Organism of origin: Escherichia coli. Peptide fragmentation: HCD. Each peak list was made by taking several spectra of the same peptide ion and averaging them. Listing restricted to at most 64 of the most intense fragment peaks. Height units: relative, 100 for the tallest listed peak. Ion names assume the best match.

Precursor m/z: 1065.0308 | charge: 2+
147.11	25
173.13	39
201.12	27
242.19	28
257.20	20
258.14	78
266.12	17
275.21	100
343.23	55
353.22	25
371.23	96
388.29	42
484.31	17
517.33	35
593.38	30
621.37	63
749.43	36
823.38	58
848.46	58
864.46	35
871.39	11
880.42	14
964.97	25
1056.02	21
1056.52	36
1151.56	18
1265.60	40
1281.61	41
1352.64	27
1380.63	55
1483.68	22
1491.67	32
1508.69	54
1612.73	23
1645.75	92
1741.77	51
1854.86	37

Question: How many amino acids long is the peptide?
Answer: Length: 19 residues.

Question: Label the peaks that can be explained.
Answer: {"147.11": "y1", "275.21": "y2", "388.29": "y3", "517.33": "y4", "848.46": "y7", "1151.56": "y10", "1265.60": "y11", "1380.63": "y12", "1508.69": "y13", "1645.75": "y14", "823.38": "y14++", "964.97": "y17++", "201.12": "b2", "258.14": "b3", "371.23": "b4", "484.31": "b5", "621.37": "b6", "749.43": "b7", "864.46": "b8", "1281.61": "b12", "1352.64": "b13", "1483.68": "b14", "1612.73": "b15", "1741.77": "b16", "871.39": "b16++", "1854.86": "b17", "257.20": "y2-H2O", "1491.67": "y13-NH3", "353.22": "b4-H2O", "173.13": "a2", "343.23": "a4", "593.38": "a6", "1056.02": "prec-H2O++", "1056.52": "prec-NH3++", "242.19": "internal IK", "266.12": "internal HQ"}

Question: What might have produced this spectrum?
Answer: SIGLIHQDNSTDAMEEIKK
Certainty: 99%
Other candidates: none